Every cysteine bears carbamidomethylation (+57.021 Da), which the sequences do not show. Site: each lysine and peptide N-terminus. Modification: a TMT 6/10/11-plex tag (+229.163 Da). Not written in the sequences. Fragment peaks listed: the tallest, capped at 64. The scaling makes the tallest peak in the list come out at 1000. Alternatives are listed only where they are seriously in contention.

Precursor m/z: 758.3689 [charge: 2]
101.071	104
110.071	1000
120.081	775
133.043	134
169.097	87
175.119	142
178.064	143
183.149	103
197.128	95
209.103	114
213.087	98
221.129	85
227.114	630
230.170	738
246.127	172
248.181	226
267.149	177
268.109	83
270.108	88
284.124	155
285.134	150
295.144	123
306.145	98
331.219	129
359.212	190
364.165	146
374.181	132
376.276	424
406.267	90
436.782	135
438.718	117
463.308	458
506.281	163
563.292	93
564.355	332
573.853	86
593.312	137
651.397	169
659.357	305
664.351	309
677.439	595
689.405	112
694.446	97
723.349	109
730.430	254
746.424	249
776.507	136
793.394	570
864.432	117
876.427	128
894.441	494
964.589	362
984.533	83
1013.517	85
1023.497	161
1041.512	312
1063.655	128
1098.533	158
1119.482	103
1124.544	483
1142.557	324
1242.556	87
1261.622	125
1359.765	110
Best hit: EFSAETFTFHA
How sure: very high, 99%
Modified residues: only the fixed ones; Molecular formula: C68[13C]4H99N14[15N]O21; Theoretical neutral mass: 1514.7244 Da; Precursor error: -0.8 ppm; Cleavages seen: 9 of 10; Observed mass: 1514.723 Da; Residues the ladder does not order: H10-A11
Identified fragments:
mz,ion
227.114,y2
374.181,y3
723.349,y6
359.212,b1
506.281,b2
593.312,b3
664.351,b4
793.394,b5
894.441,b6
1041.512,b7
1142.557,b8
209.103,y2-H2O
876.427,b6-H2O
1023.497,b7-H2O
1124.544,b8-H2O
331.219,a1
1013.517,a7
285.134,int(FH)
306.145,int(FSA)
110.071,imm. H
120.081,imm. F
230.170,cleaved tag

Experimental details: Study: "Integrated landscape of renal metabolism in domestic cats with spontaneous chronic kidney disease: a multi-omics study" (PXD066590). The sample was obtained from Felis catus. Recorded for this sample: material: kidney medulla. Peptides were produced with trypsin as the protease. Mass spectrometer used: Orbitrap Fusion Lumos.